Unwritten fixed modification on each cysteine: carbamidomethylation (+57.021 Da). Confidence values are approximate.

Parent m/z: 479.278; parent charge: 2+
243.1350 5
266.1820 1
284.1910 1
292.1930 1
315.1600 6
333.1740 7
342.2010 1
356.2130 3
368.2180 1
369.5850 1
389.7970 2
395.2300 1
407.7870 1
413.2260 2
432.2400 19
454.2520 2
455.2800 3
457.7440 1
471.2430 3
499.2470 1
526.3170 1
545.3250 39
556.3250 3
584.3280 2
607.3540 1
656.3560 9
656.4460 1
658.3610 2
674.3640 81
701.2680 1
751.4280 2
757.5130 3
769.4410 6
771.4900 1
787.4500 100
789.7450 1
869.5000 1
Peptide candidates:
#1 GILEIVEGK (confidence 99%)
Mods: none
Molecular formula: C43H76N10O14
Monoisotopic mass: 956.5542 Da
Bonds covered: 5 of 8
Measured neutral mass: 956.541 Da
Matched peaks:
243.1350 5 unknown
266.1820 1 b3-H2O
284.1910 1 b3
292.1930 1 unknown
315.1600 6 y3-H2O
333.1740 7 y3
342.2010 1 internal-EIV
356.2130 3 internal-ILE
368.2180 1 unknown
369.5850 1 unknown
389.7970 2 unknown
395.2300 1 b4-H2O
407.7870 1 unknown
413.2260 2 unknown
432.2400 19 y4
454.2520 2 unknown
455.2800 3 internal-LEIV
457.7440 1 unknown
471.2430 3 internal-EIVE
499.2470 1 unknown
526.3170 1 b5
545.3250 39 y5
556.3250 3 unknown
584.3280 2 unknown
607.3540 1 unknown
656.3560 9 y6-H2O
656.4460 1 unknown
658.3610 2 unknown
674.3640 81 y6
701.2680 1 unknown
751.4280 2 unknown
757.5130 3 unknown
769.4410 6 y7-H2O
771.4900 1 unknown
787.4500 100 y7
789.7450 1 unknown
869.5000 1 unknown

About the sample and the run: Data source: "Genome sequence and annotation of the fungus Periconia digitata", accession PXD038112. Source species: Periconia digitata. Recorded for this sample: strain: Y3 (CNCM I-4278); material: mycelium. Proteins were digested with trypsin. Measured on timsTOF Pro.